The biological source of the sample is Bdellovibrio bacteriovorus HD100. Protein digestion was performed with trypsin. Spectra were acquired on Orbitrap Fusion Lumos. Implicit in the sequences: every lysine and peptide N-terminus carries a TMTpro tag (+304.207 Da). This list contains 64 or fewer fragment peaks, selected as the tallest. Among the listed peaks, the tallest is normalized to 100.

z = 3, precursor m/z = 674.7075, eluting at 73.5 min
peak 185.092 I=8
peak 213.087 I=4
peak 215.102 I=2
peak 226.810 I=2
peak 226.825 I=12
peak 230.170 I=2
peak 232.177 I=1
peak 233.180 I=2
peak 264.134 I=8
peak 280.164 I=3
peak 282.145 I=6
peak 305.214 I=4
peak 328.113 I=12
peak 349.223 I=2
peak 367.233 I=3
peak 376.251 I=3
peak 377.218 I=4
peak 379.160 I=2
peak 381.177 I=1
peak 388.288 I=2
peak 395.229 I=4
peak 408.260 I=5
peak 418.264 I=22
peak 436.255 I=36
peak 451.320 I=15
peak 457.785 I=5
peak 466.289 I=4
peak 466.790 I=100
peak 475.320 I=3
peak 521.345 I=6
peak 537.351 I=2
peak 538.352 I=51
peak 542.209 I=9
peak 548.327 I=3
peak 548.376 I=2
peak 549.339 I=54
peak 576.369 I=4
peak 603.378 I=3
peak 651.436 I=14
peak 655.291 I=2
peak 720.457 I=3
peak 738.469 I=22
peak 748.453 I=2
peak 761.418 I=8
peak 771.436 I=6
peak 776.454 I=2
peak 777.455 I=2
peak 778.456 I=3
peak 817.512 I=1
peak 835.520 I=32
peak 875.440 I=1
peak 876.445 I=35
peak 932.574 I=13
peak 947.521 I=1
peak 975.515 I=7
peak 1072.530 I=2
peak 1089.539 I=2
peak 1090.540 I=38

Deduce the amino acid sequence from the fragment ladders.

The neutral mass of the precursor (m/z 674.7075, 3+) is 2021.101 Da.

The y series goes from the C-terminus, and its starting value is water plus a proton (19.018):
y1 451.320: +432.302 = K(+304.21)
y2 538.352: +87.032 = S
y3 651.436: +113.084 = L/I
y4 738.469: +87.033 = S
y5 835.520: +97.051 = P
y6 932.574: +97.054 = P
Gap from the last y ion to MH+: 1089.53 = an unresolved gap

b ladder as read from the N-terminus, with a proton (1.007) as the base:
b1 436.255: +435.248 = M with the terminal +304.21
b2 549.339: +113.084 = L/I
b4 761.418: +212.079 = a gap that could be D + P
b5 876.445: +115.027 = D
b6 975.515: +99.070 = V
b7 1090.540: +115.025 = D

Result: ML{212.079}DVDPPSLSK, incomplete where a mass is shown. L = Leu or Ile.

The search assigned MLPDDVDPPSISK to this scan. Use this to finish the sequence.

- PD: calculated 212.080, observed 212.079
Peptide mass: 2021.100 Da (calculated).

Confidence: confident
Peaks accounted for: 185.092 PS internal, 213.087 PD internal, 215.102 DV internal, 264.134 PPS-18 internal, 282.145 PPS internal, 305.214 cleaved tag, 328.113 PDD internal, 395.229 PPSI internal, 408.260 a1, 418.264 y5(2+), 436.255 b1, 451.320 y1, 457.785 y6-18(2+), 466.790 y6(2+), 521.345 a2, 538.352 y2, 542.209 PDDVD internal, 549.339 b2, 651.436 y3, 720.457 y4-18, 738.469 y4, 761.418 b4, 817.512 y5-18, 835.520 y5, 876.445 b5, 932.574 y6, 947.521 a6, 975.515 b6, 1072.530 b7-18, 1090.540 b7